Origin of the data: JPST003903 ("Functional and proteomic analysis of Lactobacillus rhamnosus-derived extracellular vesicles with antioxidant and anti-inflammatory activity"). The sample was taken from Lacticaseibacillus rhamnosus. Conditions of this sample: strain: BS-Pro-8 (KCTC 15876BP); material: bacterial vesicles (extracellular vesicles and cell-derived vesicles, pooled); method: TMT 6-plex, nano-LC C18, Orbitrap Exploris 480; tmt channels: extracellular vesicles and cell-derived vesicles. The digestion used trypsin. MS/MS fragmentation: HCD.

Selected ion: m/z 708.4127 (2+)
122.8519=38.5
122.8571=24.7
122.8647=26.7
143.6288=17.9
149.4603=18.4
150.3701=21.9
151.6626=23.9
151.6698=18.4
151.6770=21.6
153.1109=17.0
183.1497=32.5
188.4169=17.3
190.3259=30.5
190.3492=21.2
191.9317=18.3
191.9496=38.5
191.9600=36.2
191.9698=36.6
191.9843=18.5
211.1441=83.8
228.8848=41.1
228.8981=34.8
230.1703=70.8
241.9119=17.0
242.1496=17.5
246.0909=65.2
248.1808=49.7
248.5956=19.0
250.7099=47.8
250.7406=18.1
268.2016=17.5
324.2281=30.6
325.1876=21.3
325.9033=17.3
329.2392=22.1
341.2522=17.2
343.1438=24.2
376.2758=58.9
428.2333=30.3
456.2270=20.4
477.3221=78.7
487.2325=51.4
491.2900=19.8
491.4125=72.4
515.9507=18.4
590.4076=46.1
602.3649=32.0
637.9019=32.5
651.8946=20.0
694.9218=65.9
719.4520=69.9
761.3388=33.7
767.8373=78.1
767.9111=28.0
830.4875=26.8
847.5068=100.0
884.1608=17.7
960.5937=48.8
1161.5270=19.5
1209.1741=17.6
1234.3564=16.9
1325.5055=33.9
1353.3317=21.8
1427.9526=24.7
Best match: MNPLIQEITK[TMT6plex] (near certain)
Modifications: a TMT 6/10/11-plex tag on K10
Formula: C60[13C]4H111N14[15N]O18S
Theoretical neutral mass: 1414.8057 Da
Precursor mass error: +3.6 ppm
Explained intensity: 32%
Bond coverage: 8 of 9
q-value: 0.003
Measured neutral mass: 1414.811 Da
Peak identities: whole tag at 230.1703; b2 at 246.0909; PLI internal at 324.2281; NPL internal at 325.1876; b3 at 343.1438; y1 at 376.2758; a4 at 428.2333; b4 at 456.2270; y2 at 477.3221; y3 at 590.4076; y4 at 719.4520; y5-NH3 at 830.4875; y5 at 847.5068; y6 at 960.5937